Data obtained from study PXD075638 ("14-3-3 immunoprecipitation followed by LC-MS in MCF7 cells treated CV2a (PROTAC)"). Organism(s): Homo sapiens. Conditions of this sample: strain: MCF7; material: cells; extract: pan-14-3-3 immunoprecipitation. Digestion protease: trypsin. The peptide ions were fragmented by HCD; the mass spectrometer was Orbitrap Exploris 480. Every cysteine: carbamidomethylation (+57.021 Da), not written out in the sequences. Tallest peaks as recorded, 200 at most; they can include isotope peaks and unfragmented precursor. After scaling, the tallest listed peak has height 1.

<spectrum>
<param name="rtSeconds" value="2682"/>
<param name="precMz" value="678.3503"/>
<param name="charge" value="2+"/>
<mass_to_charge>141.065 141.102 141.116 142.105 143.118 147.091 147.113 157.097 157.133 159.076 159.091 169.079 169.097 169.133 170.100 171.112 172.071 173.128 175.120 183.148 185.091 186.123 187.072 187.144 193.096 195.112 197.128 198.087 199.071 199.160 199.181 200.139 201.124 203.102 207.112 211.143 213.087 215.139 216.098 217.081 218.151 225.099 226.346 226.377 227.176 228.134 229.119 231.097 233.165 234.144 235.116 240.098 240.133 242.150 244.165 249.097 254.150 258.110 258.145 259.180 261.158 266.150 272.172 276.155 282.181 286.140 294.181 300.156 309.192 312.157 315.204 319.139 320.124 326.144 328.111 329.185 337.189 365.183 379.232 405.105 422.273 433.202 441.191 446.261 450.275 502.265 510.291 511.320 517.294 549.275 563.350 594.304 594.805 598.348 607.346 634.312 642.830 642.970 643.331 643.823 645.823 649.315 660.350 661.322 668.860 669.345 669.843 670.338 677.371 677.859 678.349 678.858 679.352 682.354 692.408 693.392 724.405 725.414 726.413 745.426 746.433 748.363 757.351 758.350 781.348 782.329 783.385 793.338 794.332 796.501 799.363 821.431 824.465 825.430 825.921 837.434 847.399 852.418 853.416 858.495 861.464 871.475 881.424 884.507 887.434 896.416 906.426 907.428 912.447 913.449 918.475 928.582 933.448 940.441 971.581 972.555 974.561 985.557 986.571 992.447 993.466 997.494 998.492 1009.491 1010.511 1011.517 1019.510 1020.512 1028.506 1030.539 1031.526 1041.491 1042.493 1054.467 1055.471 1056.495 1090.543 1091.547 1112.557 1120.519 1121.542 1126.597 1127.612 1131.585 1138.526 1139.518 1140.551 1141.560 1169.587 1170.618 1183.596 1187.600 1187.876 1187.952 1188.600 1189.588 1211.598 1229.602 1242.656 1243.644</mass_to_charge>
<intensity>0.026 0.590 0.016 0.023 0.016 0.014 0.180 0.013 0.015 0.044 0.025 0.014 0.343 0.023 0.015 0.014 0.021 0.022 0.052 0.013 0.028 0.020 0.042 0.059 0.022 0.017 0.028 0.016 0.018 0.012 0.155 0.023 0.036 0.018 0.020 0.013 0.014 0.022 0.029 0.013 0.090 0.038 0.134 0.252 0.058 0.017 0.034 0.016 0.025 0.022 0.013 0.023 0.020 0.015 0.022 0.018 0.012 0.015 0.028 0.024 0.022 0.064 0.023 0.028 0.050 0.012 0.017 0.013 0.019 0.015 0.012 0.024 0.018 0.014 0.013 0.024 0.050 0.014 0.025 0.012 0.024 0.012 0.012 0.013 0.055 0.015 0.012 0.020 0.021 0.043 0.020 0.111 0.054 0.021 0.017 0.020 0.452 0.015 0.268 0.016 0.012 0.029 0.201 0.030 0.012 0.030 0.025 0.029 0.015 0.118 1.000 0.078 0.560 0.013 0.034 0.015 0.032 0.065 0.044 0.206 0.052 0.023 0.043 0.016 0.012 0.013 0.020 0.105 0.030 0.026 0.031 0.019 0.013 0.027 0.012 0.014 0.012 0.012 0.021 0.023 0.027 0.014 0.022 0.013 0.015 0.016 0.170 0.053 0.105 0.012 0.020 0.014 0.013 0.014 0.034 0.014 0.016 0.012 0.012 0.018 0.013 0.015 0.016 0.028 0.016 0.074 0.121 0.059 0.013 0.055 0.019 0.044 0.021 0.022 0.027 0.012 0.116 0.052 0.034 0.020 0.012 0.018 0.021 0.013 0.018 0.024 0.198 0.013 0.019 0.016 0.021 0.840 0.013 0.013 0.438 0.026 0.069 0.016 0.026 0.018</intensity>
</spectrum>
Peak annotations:
y1 +K	147.113
y2 +E	276.155
y4 +CI	549.275
y6 +DE	793.338
y7 +I	906.426
y8 +L	1019.510
y9 +A	1090.543
y10 +P	1187.600
y10++	594.304
y11++ +P	642.830
b2 +AP	169.097
b3 +P	266.150
b4 +A	337.189
b5 +L	450.275
b6 +I	563.350
y2-H2O	258.145
y10-H2O	1169.587
y11-NH3++	634.312
a2	141.102
a4	309.192
p-H2O++	669.345
p++	678.349
int. PP	195.112
int. LI-CO	199.181
int. ID-CO	201.124
int. LI	227.176
int. ID	229.119
int. PAL	282.181
int. PPAL	379.232
int. DEC	405.105
int. PALID	510.291
int. PPALID	607.346
a2 iso1	142.105
b2 iso1	170.100
y10++ iso1	594.805
y11++ iso1	643.331
p-H2O++ iso1	669.843
y7 iso1	907.428
y8 iso1	1020.512
y9 iso1	1091.547
y10 iso1	1188.600
Top hit: APPALIDECIEK (99%)
Modified residues: only the fixed ones
Formula: C59H98N14O20S
Monoisotopic mass: 1354.6803 Da
Mass error: +4.3 ppm
Share of listed intensity explained: 53%
Cleavages seen: 9 of 11
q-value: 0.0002
From protein: TBC1 domain family member 1 (TBC1D1, Q86TI0)
Measured neutral mass: 1354.686 Da
Residues whose order the peaks leave open: D7-E8, C9-I10